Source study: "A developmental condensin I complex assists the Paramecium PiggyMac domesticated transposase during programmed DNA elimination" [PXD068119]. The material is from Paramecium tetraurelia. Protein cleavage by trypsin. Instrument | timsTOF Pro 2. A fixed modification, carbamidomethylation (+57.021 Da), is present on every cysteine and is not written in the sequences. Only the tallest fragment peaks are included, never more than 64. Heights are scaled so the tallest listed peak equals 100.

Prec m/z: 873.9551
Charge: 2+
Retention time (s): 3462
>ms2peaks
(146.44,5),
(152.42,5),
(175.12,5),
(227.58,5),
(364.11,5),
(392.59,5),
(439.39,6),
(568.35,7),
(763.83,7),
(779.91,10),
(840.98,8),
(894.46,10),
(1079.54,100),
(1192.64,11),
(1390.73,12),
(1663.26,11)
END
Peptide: LENPTIGQVDLQTYR, 90%
Chemical formula: C76H123N21O26; Monoisotopic mass: 1745.8948 Da; Precursor mass error: +0.5 ppm; Backbone bonds with an ion: 5 of 14; Observed mass: 1745.896 Da
Labelled peaks:
175.12: y1
894.46: y7
1079.54: y9
1192.64: y10
1390.73: y12